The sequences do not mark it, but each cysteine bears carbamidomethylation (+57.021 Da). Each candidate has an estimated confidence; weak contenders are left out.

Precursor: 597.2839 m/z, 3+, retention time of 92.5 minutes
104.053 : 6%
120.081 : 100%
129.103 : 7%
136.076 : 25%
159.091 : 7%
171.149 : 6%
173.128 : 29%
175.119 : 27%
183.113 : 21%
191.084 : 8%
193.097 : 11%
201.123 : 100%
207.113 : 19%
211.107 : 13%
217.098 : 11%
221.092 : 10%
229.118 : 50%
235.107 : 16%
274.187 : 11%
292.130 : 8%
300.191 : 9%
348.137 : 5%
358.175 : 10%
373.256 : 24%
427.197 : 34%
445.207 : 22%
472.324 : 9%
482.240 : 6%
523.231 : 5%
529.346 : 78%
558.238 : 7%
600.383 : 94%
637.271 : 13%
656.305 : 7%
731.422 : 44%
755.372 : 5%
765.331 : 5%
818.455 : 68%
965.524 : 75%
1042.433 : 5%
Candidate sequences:
* SIVVYWNYQNSTCR	very high, 99%
Modified residues: only the fixed ones; Calculated monoisotopic mass: 1788.8254 Da; Precursor mass error: +2.5 ppm; Share of listed intensity explained: 24%; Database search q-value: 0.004; Taxon: Achromobacter lyticus; Peptide ends: one end was not made by the enzyme; Residues the ladder does not order: S1-I2, V4-W6, N7-Y8, S11-C13
Peak assignments:
y1 +R: 175.119
y4 +STC: 523.231
y5 +N: 637.271
y6 +Q: 765.331
y8 +NY: 1042.433
b2 +SI: 201.123
b3 +V: 300.191
b2-H2O: 183.113
a2: 173.128
imm(Y): 136.076
imm(W): 159.091

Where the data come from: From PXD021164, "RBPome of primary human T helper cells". Sample species: Homo sapiens. Experimental condition: material: CD4+ T helper cells (TH0 culture); treatment: UV crosslinking; extract: oligo-dT RNA interactome capture eluate, RNase treated. Proteins were subjected to digestion with trypsin. Data were collected with HCD fragmentation on Q Exactive HF.